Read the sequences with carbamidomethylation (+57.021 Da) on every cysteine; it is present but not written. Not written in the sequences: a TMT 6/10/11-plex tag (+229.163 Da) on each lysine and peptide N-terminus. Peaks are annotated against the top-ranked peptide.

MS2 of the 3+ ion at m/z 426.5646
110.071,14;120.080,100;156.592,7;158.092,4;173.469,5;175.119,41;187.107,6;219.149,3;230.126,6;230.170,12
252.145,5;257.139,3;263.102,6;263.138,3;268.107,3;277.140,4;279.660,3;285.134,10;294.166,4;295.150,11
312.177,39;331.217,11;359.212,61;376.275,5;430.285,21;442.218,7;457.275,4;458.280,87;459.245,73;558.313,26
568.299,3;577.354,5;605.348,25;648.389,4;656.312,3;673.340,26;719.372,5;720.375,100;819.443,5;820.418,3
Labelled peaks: 175.12 [y1 +R]; 312.18 [y2 +H]; 156.59 [y2²⁺]; 459.25 [y3 +F]; 230.13 [y3²⁺]; 558.31 [y4 +V]; 279.66 [y4²⁺]; 673.34 [y5 +D]; 359.21 [b1 +E]; 458.28 [b2 +V]; 605.35 [b3 +F]; 720.38 [b4 +D]; 819.44 [b5 +V]; 158.09 [y1-NH3]; 294.17 [y2-H2O]; 295.15 [y2-NH3]; 442.22 [y3-NH3]; 656.31 [y5-NH3]; 331.22 [a1]; 430.29 [a2]; 577.35 [a3]; 257.14 [internal-FH-CO]; 263.10 [internal-FD]; 285.13 [internal-FH]; 110.07 [imm. H]; 120.08 [imm. F]; 230.17 [whole tag]
Best hit: EVFDVFHR
How sure: 99%
PTMs: only the fixed ones
Chemical formula: C57[13C]4H89N14[15N]O15
Monoisotopic mass: 1276.6767 Da
Mass error: -3.7 ppm
Explained intensity: 93%
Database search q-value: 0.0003
Order not fixed by the main ion series: none

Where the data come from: Organism(s): Thermochaetoides thermophila. Sample details: strain: CGMCC 3.17990; material: mycelium; medium: CCM medium; time: 3 days growth; temperature: 30, 50 and 55 °C mixed in one TMT set; fraction: 4. The enzyme used for digestion was trypsin. For these measurements the instrument was Q Exactive Plus and fragmentation was done by HCD.